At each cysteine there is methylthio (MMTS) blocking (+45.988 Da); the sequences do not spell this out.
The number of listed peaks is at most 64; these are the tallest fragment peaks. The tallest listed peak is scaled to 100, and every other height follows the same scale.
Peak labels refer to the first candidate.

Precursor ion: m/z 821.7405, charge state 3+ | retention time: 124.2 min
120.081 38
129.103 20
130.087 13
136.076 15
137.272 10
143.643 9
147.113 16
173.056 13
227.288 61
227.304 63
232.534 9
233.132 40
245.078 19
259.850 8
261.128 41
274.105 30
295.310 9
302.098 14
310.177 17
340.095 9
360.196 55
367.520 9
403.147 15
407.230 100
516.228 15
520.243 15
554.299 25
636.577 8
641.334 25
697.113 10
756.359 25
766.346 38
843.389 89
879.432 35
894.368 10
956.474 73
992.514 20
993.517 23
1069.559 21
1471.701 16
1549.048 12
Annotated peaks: 147.113 [y1 +K]; 310.177 [y2 +Y]; 407.230 [y3 +P]; 554.299 [y4 +F]; 641.334 [y5 +S]; 756.359 [y6 +D]; 843.389 [y7 +S]; 956.474 [y8 +L]; 1069.559 [y9 +L]; 1471.701 [y13]; 261.128 [b2 +M(ox)L]; 360.196 [b3 +V]; 766.346 [b6 +YQD]; 879.432 [b7 +L]; 992.514 [b8 +L]; 129.103 [y1-H2O]; 130.087 [y1-NH3]; 233.132 [a2]; 173.056 [int GD]; 245.078 [int DE]; 274.105 [int TGD]; 302.098 [int GDE]; 403.147 [int TGDE]; 520.243 [int YQDL]; 120.081 [immonium F]; 136.076 [immonium Y]; 993.517 [b8 iso1]
Best candidate: M(ox)LVYQDLLTGDELLSDSFPYK 98%
PTMs: oxidation on M1
Elemental formula: C112H171N23O37S
Theoretical neutral mass: 2462.1927 Da
Precursor mass error: +2.8 ppm
Explained intensity: 78%
Cleavages seen: 14 of 20
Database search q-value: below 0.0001
Order not shown by the fragments: M1-L2, Y4-D6, T9-E12

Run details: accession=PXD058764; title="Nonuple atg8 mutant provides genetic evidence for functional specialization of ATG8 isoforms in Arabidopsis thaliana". organism=Arabidopsis thaliana. The study tests whether the nine ATG8 isoforms of Arabidopsis thaliana have specialised functions, using a nonuple atg8 mutant complemented with single isoforms. Proximity labelling proteomics (TurboID fused to ATG8A or ATG8H, with TurboID alone as control) in seedlings under nitrogen starvation or control medium identifies isoform-specific interactors. The sample: strain: Col-0; material: seedlings, 7-day-old; extract: streptavidin pull-down of biotinylated proteins, on-bead trypsin digest. The proteins underwent trypsin digestion. Which instrument and fragmentation? Orbitrap Exploris 480 and HCD.